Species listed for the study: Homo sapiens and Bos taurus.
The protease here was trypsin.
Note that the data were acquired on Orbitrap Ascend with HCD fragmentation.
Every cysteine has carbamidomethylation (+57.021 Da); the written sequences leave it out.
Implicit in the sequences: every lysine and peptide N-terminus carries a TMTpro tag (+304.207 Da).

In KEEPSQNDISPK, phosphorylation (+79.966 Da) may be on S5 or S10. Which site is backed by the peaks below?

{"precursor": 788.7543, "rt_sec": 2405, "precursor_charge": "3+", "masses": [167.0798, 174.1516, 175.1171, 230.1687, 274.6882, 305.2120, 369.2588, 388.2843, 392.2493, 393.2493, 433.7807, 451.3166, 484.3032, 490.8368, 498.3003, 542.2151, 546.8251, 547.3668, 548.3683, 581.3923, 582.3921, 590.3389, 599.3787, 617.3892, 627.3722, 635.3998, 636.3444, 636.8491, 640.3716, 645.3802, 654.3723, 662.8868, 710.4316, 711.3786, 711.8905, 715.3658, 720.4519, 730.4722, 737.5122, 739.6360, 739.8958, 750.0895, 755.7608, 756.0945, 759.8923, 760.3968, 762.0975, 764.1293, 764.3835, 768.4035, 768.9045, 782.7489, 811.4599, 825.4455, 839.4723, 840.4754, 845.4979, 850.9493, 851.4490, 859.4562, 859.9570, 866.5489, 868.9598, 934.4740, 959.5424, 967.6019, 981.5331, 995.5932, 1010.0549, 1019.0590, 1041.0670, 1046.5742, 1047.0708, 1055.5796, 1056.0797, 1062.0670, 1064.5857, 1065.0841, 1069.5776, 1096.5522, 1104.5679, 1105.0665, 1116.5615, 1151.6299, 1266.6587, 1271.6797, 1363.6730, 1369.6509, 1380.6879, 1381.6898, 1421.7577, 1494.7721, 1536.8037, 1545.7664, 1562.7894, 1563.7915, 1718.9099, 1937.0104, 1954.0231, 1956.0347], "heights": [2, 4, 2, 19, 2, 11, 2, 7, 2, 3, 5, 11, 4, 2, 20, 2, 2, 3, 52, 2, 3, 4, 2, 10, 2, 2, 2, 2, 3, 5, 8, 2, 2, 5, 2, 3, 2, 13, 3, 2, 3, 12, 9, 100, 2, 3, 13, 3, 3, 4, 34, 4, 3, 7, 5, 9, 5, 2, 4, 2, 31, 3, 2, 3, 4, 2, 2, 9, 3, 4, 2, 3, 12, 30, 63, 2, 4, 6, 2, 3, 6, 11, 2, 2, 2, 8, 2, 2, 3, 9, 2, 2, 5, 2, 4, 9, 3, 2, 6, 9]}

The modification is placed on S10, which gives KEEPSQNDIS[Phospho]PK. Placement on S10 fits b6(2+) at 654.3723, b8(2+) at 768.9045 and b9(2+) at 825.4455; placement on S5 does not.

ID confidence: 99%
Ion assignments: y2(2+) (274.6882) | cleaved tag (305.2120) | b1(2+) (369.2588) | b2(2+) (433.7807) | y1 (451.3166) | b3(2+) (498.3003) | int PSQND (542.2151) | b4(2+) (546.8251) | y2 (548.3683) | b5(2+) (590.3389) | y3-H3PO4 (617.3892) | y9-H3PO4(2+) (636.3444) | y9-H3PO4(2+)+i (636.8491) | b6(2+) (654.3723) | y3 (715.3658) | y4-H3PO4 (730.4722) | b1 (737.5122) | precursor-H3PO4(3+) (756.0945) | b8-H2O(2+) (759.8923) | b8-NH3(2+) (760.3968) | b8(2+) (768.9045) | precursor-H2O(3+) (782.7489) | b9(2+) (825.4455) | y5-H3PO4 (845.4979) | b10-H3PO4(2+) (859.9570) | b2 (866.5489) | y6-H3PO4 (959.5424) | a3 (967.6019) | b3 (995.5932) | y9-H3PO4 (1271.6797) | y9 (1369.6509) | b8 (1536.8037) | b10-H3PO4 (1718.9099)